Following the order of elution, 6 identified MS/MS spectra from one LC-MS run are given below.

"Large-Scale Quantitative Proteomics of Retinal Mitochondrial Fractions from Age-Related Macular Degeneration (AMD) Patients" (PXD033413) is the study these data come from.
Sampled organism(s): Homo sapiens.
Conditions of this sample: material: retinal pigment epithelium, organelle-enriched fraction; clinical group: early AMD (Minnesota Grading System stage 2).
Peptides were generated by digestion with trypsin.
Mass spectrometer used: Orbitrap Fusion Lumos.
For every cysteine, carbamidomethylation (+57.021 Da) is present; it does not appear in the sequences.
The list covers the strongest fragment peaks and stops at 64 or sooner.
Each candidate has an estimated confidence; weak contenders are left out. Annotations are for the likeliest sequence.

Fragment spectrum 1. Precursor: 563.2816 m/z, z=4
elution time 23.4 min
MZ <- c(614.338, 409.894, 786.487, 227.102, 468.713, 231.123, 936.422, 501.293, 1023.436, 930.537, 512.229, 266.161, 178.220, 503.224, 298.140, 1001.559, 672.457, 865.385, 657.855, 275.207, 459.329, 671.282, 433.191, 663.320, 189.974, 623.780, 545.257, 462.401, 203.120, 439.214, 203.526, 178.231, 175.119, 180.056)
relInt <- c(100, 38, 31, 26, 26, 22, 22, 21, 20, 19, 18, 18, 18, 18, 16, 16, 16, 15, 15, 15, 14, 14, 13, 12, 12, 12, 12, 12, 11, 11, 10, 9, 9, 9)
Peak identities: 275.207 -> y2; 459.329 -> y4; 786.487 -> y9; 930.537 -> y11; 501.293 -> y12++; 614.338 -> y14++; 409.894 -> y14+++; 657.855 -> y15++; 266.161 -> b2; 663.320 -> b7; 865.385 -> b9; 433.191 -> b9++; 936.422 -> b10; 468.713 -> b10++; 1023.436 -> b11; 512.229 -> b11++; 503.224 -> b11-H2O++; 227.102 -> internal PE; 298.140 -> internal PEA
Possible identities:
1) KHPGGGESDASPEAGSGGGGVALKK [90%]
Mass error: -2.8 ppm
Backbone bonds with an ion: 10 of 24
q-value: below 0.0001
Organism: Homo sapiens
Neutral mass: 2249.097 Da
Order not shown by the fragments: K1-H2, P3-E7, S8-D9, P12-E13, G15-S16, G17-V21, A22-L23

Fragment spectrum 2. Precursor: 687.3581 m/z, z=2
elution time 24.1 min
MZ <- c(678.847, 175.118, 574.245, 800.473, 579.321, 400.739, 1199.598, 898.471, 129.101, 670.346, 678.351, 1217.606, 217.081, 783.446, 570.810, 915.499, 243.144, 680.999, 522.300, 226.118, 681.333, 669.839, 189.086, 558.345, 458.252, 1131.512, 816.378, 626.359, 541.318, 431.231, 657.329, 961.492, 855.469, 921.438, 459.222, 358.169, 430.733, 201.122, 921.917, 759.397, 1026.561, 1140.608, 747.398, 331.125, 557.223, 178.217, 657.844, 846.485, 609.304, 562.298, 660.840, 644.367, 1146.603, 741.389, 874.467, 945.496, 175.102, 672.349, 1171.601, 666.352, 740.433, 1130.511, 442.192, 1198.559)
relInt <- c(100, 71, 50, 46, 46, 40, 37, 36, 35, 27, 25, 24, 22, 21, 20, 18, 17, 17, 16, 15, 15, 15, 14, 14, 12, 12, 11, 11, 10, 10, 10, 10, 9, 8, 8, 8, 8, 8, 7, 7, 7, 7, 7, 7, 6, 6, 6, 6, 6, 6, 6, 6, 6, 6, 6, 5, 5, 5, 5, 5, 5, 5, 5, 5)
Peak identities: 175.118 -> y1; 558.345 -> y4; 800.473 -> y6; 400.739 -> y6++; 915.499 -> y7; 458.252 -> y7++; 522.300 -> y8++; 579.321 -> y9++; 217.081 -> b2; 331.125 -> b3; 459.222 -> b4; 574.245 -> b5; 816.378 -> b7; 1199.598 -> b10; 541.318 -> y4-NH3; 783.446 -> y6-NH3; 898.471 -> y7-NH3; 1026.561 -> y8-NH3; 1140.608 -> y9-NH3; 570.810 -> y9-NH3++; 442.192 -> b4-NH3; 557.223 -> b5-NH3; 189.086 -> a2; 1171.601 -> a10; 678.351 -> p-H2O++; 678.847 -> p-NH3++; 243.144 -> internal NK; 358.169 -> internal NKD
Possible identities:
1) SENKDIENLRR [99%]
Mass error: -3.1 ppm
Backbone bonds with an ion: 6 of 10
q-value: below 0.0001
Organism: Homo sapiens
Neutral mass: 1372.702 Da
Order not shown by the fragments: S1-E2, I6-E7, N8-R10

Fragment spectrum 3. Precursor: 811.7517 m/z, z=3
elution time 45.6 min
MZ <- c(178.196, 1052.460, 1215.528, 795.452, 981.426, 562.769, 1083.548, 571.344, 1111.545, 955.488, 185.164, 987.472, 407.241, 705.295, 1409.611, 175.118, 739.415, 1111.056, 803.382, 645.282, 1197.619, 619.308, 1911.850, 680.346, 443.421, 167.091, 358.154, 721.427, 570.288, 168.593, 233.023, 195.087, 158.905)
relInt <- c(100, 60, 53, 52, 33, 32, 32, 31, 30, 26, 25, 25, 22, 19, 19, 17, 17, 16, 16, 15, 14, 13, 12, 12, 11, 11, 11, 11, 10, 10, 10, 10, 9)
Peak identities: 175.118 -> y1; 739.415 -> y6; 955.488 -> y8; 1083.548 -> y9; 1111.056 -> y19++; 987.472 -> b9; 562.769 -> b10++; 619.308 -> b11++; 185.164 -> a2
Possible identities:
1) VLATEDRSDHLIQTDTVNLHR [90%]
Mass error: -3.1 ppm
Backbone bonds with an ion: 8 of 20
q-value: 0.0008
Organism: Homo sapiens
Neutral mass: 2432.233 Da
Order not shown by the fragments: V1-L2, A3-D9, T14-D15, T16-H20

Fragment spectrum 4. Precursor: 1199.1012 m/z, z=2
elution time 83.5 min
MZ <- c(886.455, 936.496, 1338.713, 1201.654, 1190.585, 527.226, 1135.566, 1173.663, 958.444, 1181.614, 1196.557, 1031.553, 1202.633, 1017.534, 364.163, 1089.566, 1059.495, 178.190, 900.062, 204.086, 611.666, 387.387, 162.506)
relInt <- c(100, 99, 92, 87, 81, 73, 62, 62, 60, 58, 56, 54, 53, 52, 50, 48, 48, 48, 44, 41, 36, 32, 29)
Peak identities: 364.163 -> y3; 527.226 -> y4; 958.444 -> y8; 1059.495 -> y9; 1196.557 -> y10; 1031.553 -> b9; 1201.654 -> b11; 1338.713 -> b12; 886.455 -> b16++; 1017.534 -> b18++; 1173.663 -> a11; 1190.585 -> p-NH3++
Possible identities:
1) RTELFIAAEGIHTGQFVYCGK [90%]
Mass error: -2.9 ppm
Backbone bonds with an ion: 7 of 20
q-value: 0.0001
Organism: Homo sapiens
Neutral mass: 2396.188 Da
Order not shown by the fragments: R1-E9, G10-I11, G14-F16, C19-K21

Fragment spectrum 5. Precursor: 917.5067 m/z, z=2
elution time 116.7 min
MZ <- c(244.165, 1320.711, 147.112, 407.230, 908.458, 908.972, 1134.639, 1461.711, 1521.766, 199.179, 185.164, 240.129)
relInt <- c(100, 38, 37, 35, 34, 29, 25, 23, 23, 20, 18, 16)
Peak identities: 147.112 -> y1; 244.165 -> y2; 407.230 -> y3; 908.458 -> y8; 1134.639 -> y10; 1320.711 -> y11
Possible identities:
1) SKGLQWIIDTTIAYPK [90%]
Mass error: -2.6 ppm
Backbone bonds with an ion: 6 of 15
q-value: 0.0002
Organism: Homo sapiens
Neutral mass: 1832.999 Da
Order not shown by the fragments: S1-Q5, D9-A13

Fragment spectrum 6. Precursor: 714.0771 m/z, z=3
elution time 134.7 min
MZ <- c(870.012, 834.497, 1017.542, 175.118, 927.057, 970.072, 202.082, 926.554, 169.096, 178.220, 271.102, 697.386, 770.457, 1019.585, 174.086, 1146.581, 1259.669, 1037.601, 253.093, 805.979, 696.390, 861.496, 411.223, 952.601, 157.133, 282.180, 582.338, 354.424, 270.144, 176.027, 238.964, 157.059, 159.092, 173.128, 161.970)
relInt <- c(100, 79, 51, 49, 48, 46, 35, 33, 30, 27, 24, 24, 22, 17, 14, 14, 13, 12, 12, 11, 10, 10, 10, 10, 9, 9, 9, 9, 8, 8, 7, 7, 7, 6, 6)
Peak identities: 175.118 -> y1; 770.457 -> y12++; 805.979 -> y13++; 834.497 -> y14++; 870.012 -> y15++; 926.554 -> y16++; 970.072 -> y17++; 202.082 -> b2; 861.496 -> y15-NH3++; 271.102 -> b3-H2O; 174.086 -> a2; 927.057 -> y16++ isotope
Possible identities:
1) NSSLAGAAFLLLCLLHKRR [90%]
Mass error: -0.2 ppm
Backbone bonds with an ion: 7 of 18
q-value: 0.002
Organism: Homo sapiens
Neutral mass: 2139.209 Da
Order not shown by the fragments: N1-S2, A8-R18